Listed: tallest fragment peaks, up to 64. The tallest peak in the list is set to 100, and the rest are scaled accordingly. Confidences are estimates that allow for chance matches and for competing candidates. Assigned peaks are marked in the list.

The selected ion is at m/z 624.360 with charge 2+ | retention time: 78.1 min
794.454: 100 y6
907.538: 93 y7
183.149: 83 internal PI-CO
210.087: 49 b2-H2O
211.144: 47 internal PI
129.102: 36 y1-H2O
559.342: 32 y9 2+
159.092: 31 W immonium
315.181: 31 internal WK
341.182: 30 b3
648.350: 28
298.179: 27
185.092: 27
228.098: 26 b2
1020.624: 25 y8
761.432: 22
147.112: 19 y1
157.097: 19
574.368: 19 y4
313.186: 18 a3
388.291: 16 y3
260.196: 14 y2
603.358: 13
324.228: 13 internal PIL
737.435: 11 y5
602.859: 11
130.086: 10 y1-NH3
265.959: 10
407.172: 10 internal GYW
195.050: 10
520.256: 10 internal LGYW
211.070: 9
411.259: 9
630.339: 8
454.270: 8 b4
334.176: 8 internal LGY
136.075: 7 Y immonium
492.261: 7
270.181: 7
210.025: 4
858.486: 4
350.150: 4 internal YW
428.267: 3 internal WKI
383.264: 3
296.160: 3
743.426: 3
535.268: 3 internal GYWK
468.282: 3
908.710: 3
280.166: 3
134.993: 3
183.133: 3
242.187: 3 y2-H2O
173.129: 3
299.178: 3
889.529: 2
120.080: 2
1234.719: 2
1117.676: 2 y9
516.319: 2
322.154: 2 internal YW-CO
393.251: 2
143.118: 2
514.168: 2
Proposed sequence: [+43.0058]-SPILGYWKIK - 0.90
Mods: carbamylation on the N-terminus
Molecular formula: C61H94N14O14
Explained intensity: 75%
Bonds covered: 9 of 9
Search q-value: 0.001
Taxon: Schistosoma japonicum
Neutral mass: 1246.705 Da
Residues whose order the peaks leave open: none

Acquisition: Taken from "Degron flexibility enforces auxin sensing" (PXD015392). Organism(s): Arabidopsis thaliana. The digesting enzyme was trypsin. Analysis was carried out on Q Exactive Plus.